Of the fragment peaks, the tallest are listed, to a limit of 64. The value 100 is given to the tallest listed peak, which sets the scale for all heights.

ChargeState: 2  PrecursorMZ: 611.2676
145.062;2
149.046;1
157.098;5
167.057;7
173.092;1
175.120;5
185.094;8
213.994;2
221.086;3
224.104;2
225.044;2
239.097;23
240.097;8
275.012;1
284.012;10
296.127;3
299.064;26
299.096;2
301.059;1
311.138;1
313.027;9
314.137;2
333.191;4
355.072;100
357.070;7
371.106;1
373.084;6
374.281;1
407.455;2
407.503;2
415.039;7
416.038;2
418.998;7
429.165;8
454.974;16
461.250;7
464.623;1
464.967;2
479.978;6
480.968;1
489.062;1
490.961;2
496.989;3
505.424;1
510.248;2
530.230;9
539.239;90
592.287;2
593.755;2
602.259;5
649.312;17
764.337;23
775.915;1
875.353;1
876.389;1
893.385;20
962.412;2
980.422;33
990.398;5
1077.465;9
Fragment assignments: {"145.06": "b2+", "157.10": "internal SP-CO", "175.12": "y1+", "185.09": "internal SP", "224.10": "b3-H2O+", "296.13": "internal PSE-H2O", "311.14": "b4-H2O+", "314.14": "internal PSE", "333.19": "y3+", "429.17": "internal PSED", "461.25": "y4+", "530.23": "y10-H2O++", "539.24": "y10++", "592.29": "y5+", "602.26": "parent-H2O++", "649.31": "y6+", "764.34": "y7+", "893.39": "y8+", "962.41": "y9-H2O+", "980.42": "y9+", "1077.47": "y10+"}
Best hit: GSPSEDGMQSAR - confident, 99%
Molecular formula: C46H76N16O21S; Explained intensity: 48%; Protein match: Periodic tryptophan protein 1 homolog (PWP1, Q13610); Order taken from the database: G1-S2, S10-A11

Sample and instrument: Origin (species): Homo sapiens. How were the ions fragmented? By HCD.